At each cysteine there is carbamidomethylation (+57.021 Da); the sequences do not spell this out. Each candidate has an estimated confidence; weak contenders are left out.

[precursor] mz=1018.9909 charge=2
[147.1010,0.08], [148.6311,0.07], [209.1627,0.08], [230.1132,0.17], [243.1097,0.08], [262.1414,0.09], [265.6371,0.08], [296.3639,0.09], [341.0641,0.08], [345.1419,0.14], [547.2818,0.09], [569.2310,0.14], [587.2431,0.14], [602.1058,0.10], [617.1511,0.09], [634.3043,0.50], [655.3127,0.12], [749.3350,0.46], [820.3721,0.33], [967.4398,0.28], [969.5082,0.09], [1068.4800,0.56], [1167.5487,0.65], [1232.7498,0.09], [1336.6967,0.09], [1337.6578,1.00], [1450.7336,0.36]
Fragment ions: 1337.6578 is y13, 1167.5487 is y11, 1068.4800 is y10, 634.3043 is y6, 749.3350 is y7, 1450.7336 is y14, 820.3721 is y8, 967.4398 is y9, 230.1132 is b2, 569.2310 is b6-H2O, 587.2431 is b6, 345.1419 is b3, 969.5082 is b10, 262.1414 is y2, 547.2818 is y5, 243.1097 is GGQ internal
Proposed peptide: TQDGGQIGIVTFAN[Deamidated]SDGLDK
Est. probability: 0.99
Elemental formula: C86H137N23O34
Theoretical neutral mass: 2035.9698 Da
Precursor error: -1.3 ppm
Cleavages seen: 12 of 19
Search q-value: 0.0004
Protein: Flagellar basal-body rod protein FlgG (flgG, P23446)
Measured neutral mass: 2035.967 Da
Order not fixed by the main ion series: T1-Q2, G4-Q6, G8-I9, D16-L18, D19-K20

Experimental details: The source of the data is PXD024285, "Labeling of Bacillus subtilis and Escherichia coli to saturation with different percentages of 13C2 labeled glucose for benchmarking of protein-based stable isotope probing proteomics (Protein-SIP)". The study covers Escherichia coli and Bacillus subtilis subsp. subtilis 6051-HGW. Sample conditions: strain: ATCC 6051; material: cells; medium: Bacillus minimal medium with glucose; treatment: glucose-2-13C labeling; dose: 0% 13C2 glucose (natural abundance). Proteins were proteolysed with trypsin. Instrument: Q Exactive Plus, HCD.